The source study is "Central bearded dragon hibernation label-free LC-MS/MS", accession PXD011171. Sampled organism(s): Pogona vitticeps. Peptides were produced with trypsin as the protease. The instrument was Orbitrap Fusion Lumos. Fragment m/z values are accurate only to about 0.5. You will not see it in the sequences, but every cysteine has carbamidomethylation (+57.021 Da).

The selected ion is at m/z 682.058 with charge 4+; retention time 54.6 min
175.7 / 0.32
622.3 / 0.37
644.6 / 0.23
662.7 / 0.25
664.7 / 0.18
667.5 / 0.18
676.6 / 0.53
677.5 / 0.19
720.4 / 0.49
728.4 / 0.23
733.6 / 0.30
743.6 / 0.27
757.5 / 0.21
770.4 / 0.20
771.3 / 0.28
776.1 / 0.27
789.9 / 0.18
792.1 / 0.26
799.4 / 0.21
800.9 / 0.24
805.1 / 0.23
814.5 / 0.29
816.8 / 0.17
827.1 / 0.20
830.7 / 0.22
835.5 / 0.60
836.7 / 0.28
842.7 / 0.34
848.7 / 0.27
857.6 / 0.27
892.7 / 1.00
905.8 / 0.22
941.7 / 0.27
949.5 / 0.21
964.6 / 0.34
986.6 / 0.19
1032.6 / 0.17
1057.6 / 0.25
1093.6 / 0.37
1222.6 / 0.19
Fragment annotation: [(835.5, "y7"), (964.6, "y8 +E"), (1093.6, "y9 +E"), (1222.6, "y10 +E"), (662.7, "y11^2+ +T"), (770.4, "y13^2+ +TD"), (892.7, "y15^2+ +DE"), (776.1, "y19^3+"), (805.1, "y20^3+ +S"), (842.7, "y21^3+ +L"), (667.5, "b6"), (814.5, "b7 +F"), (1057.6, "b9 +QD"), (644.6, "b11^2+ +ET"), (816.8, "b14^2+ +DTE"), (857.6, "b22^3+"), (743.6, "b13-H2O^2+")]
Top hit: SLLSHEFQDETDTEEETLYSSKH
Assignment confidence: secure
Modified residues: none | Molecular formula: C116H173N29O47 | Intensity explained: 47% | Bond coverage: 15 of 22 | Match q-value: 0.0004 | Source protein: Carboxypeptidase D (CPD, A0ABM5ENL8) | Position in protein: 1372-1394 | Organism: Pogona vitticeps | Precursor neutral mass: 2724.203 Da